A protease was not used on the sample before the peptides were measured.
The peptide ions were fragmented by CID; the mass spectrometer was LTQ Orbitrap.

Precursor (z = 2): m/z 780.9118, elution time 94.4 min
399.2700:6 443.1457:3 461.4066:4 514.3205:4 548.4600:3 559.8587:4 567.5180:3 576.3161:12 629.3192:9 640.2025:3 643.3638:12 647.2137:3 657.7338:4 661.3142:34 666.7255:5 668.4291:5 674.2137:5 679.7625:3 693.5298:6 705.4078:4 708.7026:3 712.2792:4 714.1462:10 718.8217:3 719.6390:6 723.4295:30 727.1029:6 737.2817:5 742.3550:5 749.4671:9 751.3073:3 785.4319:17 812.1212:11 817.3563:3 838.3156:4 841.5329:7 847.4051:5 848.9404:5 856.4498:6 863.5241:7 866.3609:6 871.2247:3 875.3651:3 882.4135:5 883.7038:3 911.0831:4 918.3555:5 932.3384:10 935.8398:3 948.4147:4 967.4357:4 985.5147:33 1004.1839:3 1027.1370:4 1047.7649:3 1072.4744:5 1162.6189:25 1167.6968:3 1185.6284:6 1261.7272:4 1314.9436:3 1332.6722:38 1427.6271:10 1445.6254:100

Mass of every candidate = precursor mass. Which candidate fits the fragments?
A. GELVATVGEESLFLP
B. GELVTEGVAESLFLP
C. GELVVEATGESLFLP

The peptide is GELVTEGVAESLFLP (B). A count of matched b and y ions gives 7 for A, 9 for B and 7 for C.

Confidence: 99%
Marked peaks: 1332.6722 (b13), 985.5147 (b10), 1162.6189 (y11), 785.4319 (b8), 629.3192 (b6), 1185.6284 (b12), 856.4498 (b9), 1072.4744 (b11), 1261.7272 (y12), 967.4357 (b10-H2O), 705.4078 (y6)